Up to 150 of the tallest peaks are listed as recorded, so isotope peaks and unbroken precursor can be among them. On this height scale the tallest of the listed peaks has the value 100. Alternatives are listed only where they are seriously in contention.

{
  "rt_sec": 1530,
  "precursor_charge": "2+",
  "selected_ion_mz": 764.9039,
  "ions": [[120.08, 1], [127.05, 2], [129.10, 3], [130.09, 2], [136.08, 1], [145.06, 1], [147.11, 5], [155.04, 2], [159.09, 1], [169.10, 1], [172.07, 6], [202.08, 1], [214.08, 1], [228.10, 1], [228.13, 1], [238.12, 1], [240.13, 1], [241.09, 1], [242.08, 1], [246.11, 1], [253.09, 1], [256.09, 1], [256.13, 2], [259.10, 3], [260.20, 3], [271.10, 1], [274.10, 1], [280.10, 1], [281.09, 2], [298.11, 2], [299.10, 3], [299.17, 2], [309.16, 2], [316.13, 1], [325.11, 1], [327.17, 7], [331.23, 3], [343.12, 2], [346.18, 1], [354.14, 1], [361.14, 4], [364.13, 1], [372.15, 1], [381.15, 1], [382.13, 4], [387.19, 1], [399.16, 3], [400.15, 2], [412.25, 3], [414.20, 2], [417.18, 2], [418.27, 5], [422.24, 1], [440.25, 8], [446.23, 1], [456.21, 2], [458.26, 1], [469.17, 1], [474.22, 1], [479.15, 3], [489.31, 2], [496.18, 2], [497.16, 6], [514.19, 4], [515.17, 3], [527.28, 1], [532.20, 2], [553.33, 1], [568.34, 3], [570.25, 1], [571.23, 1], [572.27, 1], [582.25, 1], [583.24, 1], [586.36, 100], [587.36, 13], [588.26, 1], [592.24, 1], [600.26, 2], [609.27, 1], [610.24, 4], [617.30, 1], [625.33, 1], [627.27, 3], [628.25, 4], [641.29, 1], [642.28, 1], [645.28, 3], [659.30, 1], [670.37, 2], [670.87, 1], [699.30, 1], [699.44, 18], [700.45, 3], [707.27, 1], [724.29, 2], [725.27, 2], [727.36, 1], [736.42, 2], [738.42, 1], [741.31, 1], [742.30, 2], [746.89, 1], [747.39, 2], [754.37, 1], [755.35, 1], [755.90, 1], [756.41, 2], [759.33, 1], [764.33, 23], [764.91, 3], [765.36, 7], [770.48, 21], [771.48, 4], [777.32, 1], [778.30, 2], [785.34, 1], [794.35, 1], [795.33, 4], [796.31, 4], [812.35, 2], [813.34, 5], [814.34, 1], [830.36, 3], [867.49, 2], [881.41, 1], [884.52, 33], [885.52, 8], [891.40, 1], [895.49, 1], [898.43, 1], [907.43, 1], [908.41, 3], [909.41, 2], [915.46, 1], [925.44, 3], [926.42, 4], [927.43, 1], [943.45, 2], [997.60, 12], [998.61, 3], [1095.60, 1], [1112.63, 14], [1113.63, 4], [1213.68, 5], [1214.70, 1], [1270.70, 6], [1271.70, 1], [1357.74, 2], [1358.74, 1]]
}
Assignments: 127.05 is internal SG-H2O | 129.10 is y1-H2O | 130.09 is y1-NH3 | 145.06 is internal SG | 147.11 is y1 | 155.04 is b2-NH3 | 169.10 is internal PA | 172.07 is b2 | 202.08 is internal NS | 228.10 is internal SGT-H2O | 228.13 is internal LN | 238.12 is internal PAS-H2O | 241.09 is b3-H2O | 242.08 is b3-NH3 | 246.11 is internal SGT | 256.09 is internal GTD-H2O | 256.13 is internal PAS | 259.10 is b3 | 260.20 is y2 | 274.10 is internal GTD | 298.11 is b4-H2O | 299.10 is b4-NH3 | 299.17 is internal LNA | 316.13 is b4 | 327.17 is internal PASA | 331.23 is y3 | 361.14 is internal SGTD | 387.19 is internal GTDL | 399.16 is b5-H2O | 400.15 is b5-NH3 | 412.25 is internal LNAI | 414.20 is internal DLNA | 417.18 is b5 | 418.27 is y4 | 440.25 is internal PASAI | 489.31 is y5 | 514.19 is b6-H2O | 515.17 is b6-NH3 | 532.20 is b6 | 568.34 is y6-H2O | 586.36 is y6 | 587.36 is y6 isotope | 627.27 is b7-H2O | 628.25 is b7-NH3 | 645.28 is b7 | 699.44 is y7 | 700.45 is y7 isotope | 741.31 is b8-H2O | 742.30 is b8-NH3 | 755.90 is prec-H2O++ | 759.33 is b8 | 764.91 is prec++ | 770.48 is y8 | 771.48 is y8 isotope | 812.35 is b9-H2O | 813.34 is b9-NH3 | 814.34 is b9-NH3 isotope | 830.36 is b9 | 867.49 is y9-NH3 | 884.52 is y9 | 885.52 is y9 isotope | 925.44 is b10-H2O | 926.42 is b10-NH3 | 927.43 is b10-NH3 isotope | 943.45 is b10 | 997.60 is y10 | 998.61 is y10 isotope | 1095.60 is y11-NH3 | 1112.63 is y11 | 1113.63 is y11 isotope | 1213.68 is y12 | 1270.70 is y13 | 1271.70 is y13 isotope | 1357.74 is y14 | 1358.74 is y14 isotope
Candidates:
1. GNSGTDLNAIPASAIK, probability 99%
Mods: none
Molecular formula: C64H109N19O24
Calculated mass: 1527.7893 Da
Bond coverage: 14 of 15
Protein match: TonB-dependent receptor (Celly_2987, F0RCS2)
Measured neutral mass: 1527.793 Da
Residues whose order the peaks leave open: G1-N2

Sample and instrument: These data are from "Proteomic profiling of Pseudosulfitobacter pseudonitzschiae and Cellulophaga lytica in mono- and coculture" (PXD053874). The study's record names Cellulophaga lytica and Pseudosulfitobacter pseudonitzschiae. The sample: material: cells from agar colonies; medium: RMAR agar (1.2% agar). The digestion used trypsin. Data were collected with HCD fragmentation on Orbitrap Exploris 480.